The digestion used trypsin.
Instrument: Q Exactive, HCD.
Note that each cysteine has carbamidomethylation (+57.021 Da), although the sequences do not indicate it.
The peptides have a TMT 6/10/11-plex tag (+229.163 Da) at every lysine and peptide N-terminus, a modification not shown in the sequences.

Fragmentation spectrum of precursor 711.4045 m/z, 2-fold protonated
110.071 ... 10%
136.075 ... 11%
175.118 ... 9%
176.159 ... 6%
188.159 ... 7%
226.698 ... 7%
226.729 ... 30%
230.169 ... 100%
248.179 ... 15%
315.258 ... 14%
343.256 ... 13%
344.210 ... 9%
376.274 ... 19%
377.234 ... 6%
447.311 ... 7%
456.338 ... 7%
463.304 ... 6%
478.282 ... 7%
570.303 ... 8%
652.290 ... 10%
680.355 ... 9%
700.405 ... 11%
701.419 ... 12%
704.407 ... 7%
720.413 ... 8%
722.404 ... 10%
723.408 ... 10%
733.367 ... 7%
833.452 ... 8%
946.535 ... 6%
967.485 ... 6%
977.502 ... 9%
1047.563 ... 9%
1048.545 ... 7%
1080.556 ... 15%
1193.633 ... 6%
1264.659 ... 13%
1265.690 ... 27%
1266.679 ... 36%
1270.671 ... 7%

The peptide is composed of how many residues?
Residues: 8.

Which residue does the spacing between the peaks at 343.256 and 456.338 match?
Spacing 113.082 -> leucine or isoleucine (L/I), residue mass 113.084.

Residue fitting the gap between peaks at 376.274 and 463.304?
Taking the difference yields 87.030, in agreement with serine (S), residue mass 87.032.

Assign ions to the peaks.
376.27 (y1); 463.30 (y2); 722.40 (y4); 343.26 (b1); 456.34 (b2); 700.41 (b4); 315.26 (a1); 230.17 (cleaved tag)

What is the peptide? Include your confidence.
{"ILEDQMSK": "good, 95%"}

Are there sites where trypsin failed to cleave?
Count: 0.

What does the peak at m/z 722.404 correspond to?
The m/z 722.404 peak is y4, meaning the last 4 residues (QMSK), charge 1+.

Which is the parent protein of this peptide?
Tyrosine--tRNA ligase, chloroplastic/mitochondrial (EMB2768, Q9M876), residues 368 to 375 (not unique: other genes encoding it, 2).

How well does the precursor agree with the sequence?
With a calculated m/z of 711.4073, the error comes to -4.0 ppm.